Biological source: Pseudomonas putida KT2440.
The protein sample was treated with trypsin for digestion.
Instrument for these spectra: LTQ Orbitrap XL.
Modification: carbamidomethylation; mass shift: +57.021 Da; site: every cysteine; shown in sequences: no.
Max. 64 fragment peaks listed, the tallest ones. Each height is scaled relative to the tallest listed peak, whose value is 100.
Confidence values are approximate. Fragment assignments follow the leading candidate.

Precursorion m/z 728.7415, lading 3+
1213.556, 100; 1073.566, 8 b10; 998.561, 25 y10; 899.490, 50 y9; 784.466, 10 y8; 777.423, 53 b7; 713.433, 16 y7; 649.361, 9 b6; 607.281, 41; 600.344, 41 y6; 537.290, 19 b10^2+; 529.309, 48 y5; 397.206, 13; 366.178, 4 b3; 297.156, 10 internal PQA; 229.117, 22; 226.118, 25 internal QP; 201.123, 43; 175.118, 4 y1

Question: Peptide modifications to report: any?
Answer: Nope.

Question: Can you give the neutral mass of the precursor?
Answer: 2183.203 Da, calculated as (m/z − 1.00728) × 3.

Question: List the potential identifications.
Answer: DHLIGLQPQALVDALAPIGSR (confidence 0.98)

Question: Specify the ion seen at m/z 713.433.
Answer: The m/z 713.433 peak is y7, meaning the last 7 residues (LAPIGSR), charge 1+.

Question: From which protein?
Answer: Sulfite reductase, flavoprotein component (PP_0860, Q88PJ0), residues 633 to 653.

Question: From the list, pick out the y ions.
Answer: y1, y5, y6, y7, y8, y9 and y10.

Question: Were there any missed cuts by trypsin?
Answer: The peptide contains none.